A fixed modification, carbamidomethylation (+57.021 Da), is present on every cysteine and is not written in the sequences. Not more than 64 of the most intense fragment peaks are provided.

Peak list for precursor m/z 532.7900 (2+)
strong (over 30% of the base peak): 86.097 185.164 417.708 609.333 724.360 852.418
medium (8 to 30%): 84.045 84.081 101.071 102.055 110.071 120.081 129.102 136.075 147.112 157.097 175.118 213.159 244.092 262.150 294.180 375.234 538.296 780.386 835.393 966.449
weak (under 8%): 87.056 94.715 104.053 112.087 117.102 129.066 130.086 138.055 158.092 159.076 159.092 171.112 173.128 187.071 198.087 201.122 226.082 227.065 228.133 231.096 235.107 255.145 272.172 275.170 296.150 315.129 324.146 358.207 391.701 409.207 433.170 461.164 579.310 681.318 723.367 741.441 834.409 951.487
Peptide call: LVQDAYLSR [secure]
Mods: none; Elemental formula: C47H77N13O15; Precursor mass error: -0.7 ppm; Cleavages seen: 8 of 8; Protein's organism: Mus musculus; Measured neutral mass: 1063.565 Da; Stretches of unproven order: none
Assigned peaks: 84.05 imm(Q-NH3) | 86.10 imm(L/I) | 101.07 imm(Q) | 112.09 imm(R-NH3) | 136.08 imm(Y) | 158.09 y1-NH3 | 159.08 int. DA-CO | 173.13 int. LS-CO | 175.12 y1 | 185.16 a2 | 187.07 int. DA | 201.12 int. LS | 213.16 b2 | 228.13 int. VQ | 235.11 int. AY | 244.09 int. QD | 262.15 y2 | 315.13 int. QDA | 358.21 y3-NH3 | 375.23 y3 | 417.71 y7-H2O++ | 538.30 y4 | 609.33 y5 | 724.36 y6 | 834.41 y7-H2O | 835.39 y7-NH3 | 852.42 y7 | 951.49 y8

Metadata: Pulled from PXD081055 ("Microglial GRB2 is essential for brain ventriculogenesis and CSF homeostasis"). Origin (species): Mus musculus. Digest: trypsin. The measurements used Q Exactive Plus as the mass spectrometer and HCD for fragmentation.